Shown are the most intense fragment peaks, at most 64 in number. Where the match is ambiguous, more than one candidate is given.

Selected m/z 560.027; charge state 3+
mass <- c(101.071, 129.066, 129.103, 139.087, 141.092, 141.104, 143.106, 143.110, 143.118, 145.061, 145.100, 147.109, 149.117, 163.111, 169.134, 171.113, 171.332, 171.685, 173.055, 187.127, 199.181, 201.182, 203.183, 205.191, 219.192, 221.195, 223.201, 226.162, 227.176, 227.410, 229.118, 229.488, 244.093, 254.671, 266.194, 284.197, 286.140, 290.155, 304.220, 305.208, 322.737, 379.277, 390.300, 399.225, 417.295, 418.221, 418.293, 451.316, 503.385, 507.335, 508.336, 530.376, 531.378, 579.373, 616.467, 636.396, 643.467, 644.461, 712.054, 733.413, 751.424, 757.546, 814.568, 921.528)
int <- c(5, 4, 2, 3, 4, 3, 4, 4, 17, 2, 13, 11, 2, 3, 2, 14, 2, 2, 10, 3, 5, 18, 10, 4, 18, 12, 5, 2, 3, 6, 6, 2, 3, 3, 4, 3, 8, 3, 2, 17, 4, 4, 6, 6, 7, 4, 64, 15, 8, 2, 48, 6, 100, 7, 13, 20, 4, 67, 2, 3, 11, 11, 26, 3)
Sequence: (+304.21)-ILILGLDGAGK(+304.21), very high, 99%
Chemical formula: C63[13C]14H136N18[15N]2O20
Theoretical neutral mass: 1677.0650 Da
Explained intensity: 71%
Cleavages seen: 10 of 10
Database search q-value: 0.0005
Protein's organism: Capra hircus
Precursor neutral mass: 1677.059 Da
Residues the ladder does not order: none
Fragment ions: 101.07 GA-CO internal | 129.07 GA internal | 143.12 LG-CO internal | 145.06 DG-CO internal | 171.11 LG internal | 173.06 DG internal | 199.18 LI-CO internal | 226.16 y1²⁺ | 227.18 LI internal | 229.12 LD internal | 244.09 DGA internal | 254.67 y2²⁺ | 284.20 ILG internal | 286.14 GLD internal | 390.30 a1 | 418.29 b1 | 451.32 y1 | 503.39 a2 | 508.34 y2 | 531.38 b2 | 579.37 y3 | 616.47 a3 | 636.40 y4 | 644.46 b3 | 733.41 y5-H2O | 751.42 y5 | 757.55 b4 | 814.57 b5 | 921.53 y7

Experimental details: Derived from Capra hircus. Sample details: strain: Anhui white goat; material: ovary; itraq mix: prepubertal and pubertal ovaries. Protease for the digest: trypsin. Run on Q Exactive HF.